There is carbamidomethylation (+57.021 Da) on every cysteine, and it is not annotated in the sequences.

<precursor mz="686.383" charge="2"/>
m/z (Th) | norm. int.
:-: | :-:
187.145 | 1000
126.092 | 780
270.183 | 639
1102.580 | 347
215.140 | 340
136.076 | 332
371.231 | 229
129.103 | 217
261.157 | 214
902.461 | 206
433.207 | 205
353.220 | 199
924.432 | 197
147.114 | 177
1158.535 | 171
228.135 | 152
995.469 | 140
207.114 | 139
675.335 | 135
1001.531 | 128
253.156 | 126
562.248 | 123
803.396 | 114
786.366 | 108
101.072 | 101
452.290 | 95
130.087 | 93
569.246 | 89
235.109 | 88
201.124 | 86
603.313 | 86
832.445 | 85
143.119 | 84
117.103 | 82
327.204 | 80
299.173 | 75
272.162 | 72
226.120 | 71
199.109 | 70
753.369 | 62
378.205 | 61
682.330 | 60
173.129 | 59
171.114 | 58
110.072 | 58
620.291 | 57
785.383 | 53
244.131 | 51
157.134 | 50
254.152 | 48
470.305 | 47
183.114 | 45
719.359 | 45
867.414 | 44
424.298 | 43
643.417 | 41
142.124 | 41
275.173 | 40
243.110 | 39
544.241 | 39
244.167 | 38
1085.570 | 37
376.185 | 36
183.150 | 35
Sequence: [Acetyl]-VKTVVQLEGDNK (95%)
Modifications: acetylation on the N-terminus; Calculated mass: 1370.7405 Da; Bonds covered: 10 of 11; Protein match: Fatty acid-binding protein, liver (FABP1, P07148)
Fragment matches:
ion	m/z
imm. Q	101.072
y1-H2O	129.103
y1-NH3	130.087
y1	147.114
y2-NH3	244.131
b2-NH3	253.156
y2	261.157
b2	270.183
VVQ internal	327.204
b3-H2O	353.220
b3	371.231
y3	376.185
y4	433.207
b4-H2O	452.290
b4	470.305
y5-H2O	544.241
y5	562.248
y6	675.335
y7-H2O	785.383
y7-NH3	786.366
y7	803.396
y8	902.461
y9	1001.531
y10	1102.580

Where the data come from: Organism: Homo sapiens. Sample details: method: Q Exactive, LC-MS/MS. The protease used was trypsin. Tandem mass spectra were obtained by HCD.